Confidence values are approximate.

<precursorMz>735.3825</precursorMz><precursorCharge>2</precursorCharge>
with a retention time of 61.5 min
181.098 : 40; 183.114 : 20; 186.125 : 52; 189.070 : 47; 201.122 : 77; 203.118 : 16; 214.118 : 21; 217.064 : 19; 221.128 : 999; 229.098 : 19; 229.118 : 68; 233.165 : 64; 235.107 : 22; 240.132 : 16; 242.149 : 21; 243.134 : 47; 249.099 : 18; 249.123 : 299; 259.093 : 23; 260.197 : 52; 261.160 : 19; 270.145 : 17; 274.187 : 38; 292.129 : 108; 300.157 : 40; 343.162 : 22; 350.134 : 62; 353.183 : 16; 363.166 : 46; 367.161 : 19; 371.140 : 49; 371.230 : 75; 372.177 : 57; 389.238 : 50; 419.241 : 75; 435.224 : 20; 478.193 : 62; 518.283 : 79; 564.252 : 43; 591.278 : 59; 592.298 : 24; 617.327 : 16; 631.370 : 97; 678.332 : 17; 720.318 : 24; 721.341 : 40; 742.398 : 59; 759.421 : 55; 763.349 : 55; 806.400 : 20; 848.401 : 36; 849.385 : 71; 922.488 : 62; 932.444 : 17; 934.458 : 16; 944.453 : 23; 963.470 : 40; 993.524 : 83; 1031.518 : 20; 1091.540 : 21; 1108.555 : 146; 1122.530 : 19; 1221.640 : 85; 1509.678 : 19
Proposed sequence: TFIDAYQLEELK
Estimated probability: 99%
Modifications: none
Formula: C68H104N14O22
Theoretical neutral mass: 1468.7450 Da
Intensity explained: 73%
Source protein: Alanine--tRNA ligase (LMXM_22_1540, E9AVY6)
Residues: 464-475
Protein's organism: Leishmania mexicana
Identified fragments: {"y2": 260.197, "y3": 389.238, "y4": 518.283, "y5": 631.370, "y6": 759.421, "y7": 922.488, "y8": 993.524, "y9": 1108.555, "y10": 1221.640, "b2": 249.123, "y3-H2O": 371.230, "y6-NH3": 742.398, "y9-NH3": 1091.540, "b8-H2O": 934.458, "a2": 221.128, "int(ID-CO)": 201.122, "int(ID)": 229.118, "int(FI-CO)": 233.165, "int(AY)": 235.107, "int(QL)": 242.149, "int(LE)": 243.134, "int(EE)": 259.093, "int(FI)": 261.160, "int(YQ)": 292.129, "int(IDA)": 300.157, "int(DAY)": 350.134, "int(AYQ)": 363.166, "int(LEE)": 372.177, "int(DAYQ)": 478.193}

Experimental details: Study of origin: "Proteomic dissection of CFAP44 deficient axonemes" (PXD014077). Sample origin: Leishmania mexicana MHOM/GT/2001/U1103. Conditions of this sample: strain: MHOM/GT/2001/U1103 Cas9 T7; material: flagellar skeletons (axonemes) of promastigotes; genotype: parental (Cas9 T7); extract: detergent- and salt-insoluble flagellar skeleton fraction. Enzymatic digestion was performed using trypsin. Fragmentation: HCD; instrument: Q Exactive.